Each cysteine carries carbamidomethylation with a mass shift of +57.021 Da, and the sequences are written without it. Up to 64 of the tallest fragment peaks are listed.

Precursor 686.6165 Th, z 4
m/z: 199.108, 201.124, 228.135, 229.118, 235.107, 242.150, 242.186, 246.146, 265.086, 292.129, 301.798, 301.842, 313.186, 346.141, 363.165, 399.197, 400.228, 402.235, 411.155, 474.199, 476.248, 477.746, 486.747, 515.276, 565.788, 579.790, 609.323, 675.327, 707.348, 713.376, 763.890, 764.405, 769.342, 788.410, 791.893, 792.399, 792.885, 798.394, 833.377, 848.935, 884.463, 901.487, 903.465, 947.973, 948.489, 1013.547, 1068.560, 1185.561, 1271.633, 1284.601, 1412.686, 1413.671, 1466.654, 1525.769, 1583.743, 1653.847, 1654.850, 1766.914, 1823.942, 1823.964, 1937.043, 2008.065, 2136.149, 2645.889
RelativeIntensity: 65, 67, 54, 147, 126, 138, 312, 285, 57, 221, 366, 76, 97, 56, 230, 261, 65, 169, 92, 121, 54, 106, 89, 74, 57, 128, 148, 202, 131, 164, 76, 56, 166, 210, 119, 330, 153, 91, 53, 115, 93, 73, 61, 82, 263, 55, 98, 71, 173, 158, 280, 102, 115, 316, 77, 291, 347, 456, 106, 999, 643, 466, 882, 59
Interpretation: LKPTSTKPTHDGYVQLGIAQYAGALN
Reliability: 0.90
Alternatives: none in contention
Modifications: none
Precursor error: +1.0 ppm
Share of listed intensity explained: 49%
Bond coverage: 9 of 25
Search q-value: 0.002
Taxon: Sordaria macrospora
Neutral mass: 2742.437 Da
Peptide ends: one end was not made by the enzyme
Residues the ladder does not order: L1-K2, P3-Y13, V14-Q15, Y21-A24, L25-N26
Peaks accounted for: y2-H2O 228.135 | y2-NH3 229.118 | int(GIA) 242.150 | b2 242.186 | y2 246.146 | int(YAG) 292.129 | int(IAQ) 313.186 | int(AQY) 363.165 | b13³⁺ 476.248 | y9-NH3 903.465 | b20²⁺ 1068.560 | b15 1653.847 | b15 13C 1654.850 | b16 1766.914 | b17 1823.964 | b18 1937.043 | b19 2008.065 | b20 2136.149

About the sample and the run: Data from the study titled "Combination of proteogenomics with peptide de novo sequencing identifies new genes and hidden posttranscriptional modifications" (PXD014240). Sample from Sordaria macrospora. Sample conditions: strain: R19027 (wild type); genotype: wild type; genome: PRJNA391581; material: mycelium; time: 7 days; medium: BMM liquid medium; method: trypsin digestion, pH 8. The peptides come from proteins digested with trypsin.